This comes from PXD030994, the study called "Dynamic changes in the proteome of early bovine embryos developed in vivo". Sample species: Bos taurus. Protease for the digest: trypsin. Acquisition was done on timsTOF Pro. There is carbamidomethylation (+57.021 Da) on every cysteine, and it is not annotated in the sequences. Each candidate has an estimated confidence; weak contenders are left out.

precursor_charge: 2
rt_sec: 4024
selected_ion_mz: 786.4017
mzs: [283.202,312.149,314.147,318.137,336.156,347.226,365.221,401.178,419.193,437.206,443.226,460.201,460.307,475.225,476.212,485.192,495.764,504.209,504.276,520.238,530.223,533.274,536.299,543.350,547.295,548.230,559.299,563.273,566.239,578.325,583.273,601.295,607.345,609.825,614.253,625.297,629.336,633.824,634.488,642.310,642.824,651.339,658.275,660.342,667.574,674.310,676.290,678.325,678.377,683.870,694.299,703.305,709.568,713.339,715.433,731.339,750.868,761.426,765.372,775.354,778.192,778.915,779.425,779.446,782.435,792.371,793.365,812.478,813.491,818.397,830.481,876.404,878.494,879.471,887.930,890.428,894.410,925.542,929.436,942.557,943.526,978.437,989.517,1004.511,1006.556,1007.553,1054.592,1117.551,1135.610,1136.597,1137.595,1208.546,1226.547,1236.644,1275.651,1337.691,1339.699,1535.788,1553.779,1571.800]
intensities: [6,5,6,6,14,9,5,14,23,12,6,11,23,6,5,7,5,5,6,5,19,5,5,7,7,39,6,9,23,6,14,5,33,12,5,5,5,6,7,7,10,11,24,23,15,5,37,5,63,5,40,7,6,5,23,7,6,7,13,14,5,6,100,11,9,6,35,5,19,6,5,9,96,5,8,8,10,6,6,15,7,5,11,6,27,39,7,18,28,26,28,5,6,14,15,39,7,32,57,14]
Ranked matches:
1. SFTTEQVTAM[+15.9949]LLSK	confident, 99%
PTMs: oxidation on M10
Chemical formula: C68H114N16O24S
Mass error: -1.5 ppm
Matched intensity: 55%
Cleavages seen: 10 of 13
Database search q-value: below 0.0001
Protein match: Heat shock 70 kDa protein 4 (HSPA4, E1BBY7)
Protein positions: 111-124
Observed mass: 1570.789 Da
What each peak is:
b3-H2O: 318.14
b3: 336.16
y3: 347.23
b4-H2O: 419.19
b4: 437.21
internal TTEQ: 460.20
y4: 460.31
b5-H2O: 548.23
y10-H2O++: 559.30
b5: 566.24
y5: 607.35
y11-H2O++: 609.83
y12-H2O++: 660.34
b6-H2O: 676.29
y6: 678.38
b6: 694.30
y7-CH4SO: 715.43
y7-H2O: 761.43
a7: 765.37
b7-H2O: 775.35
y7: 779.43
b7: 793.37
b8-H2O: 876.40
y8: 878.49
b8: 894.41
y9-CH4SO: 942.56
y9-NH3: 989.52
y9: 1006.56
y10: 1135.61
b11-NH3: 1208.55
y11: 1236.64
y12: 1337.69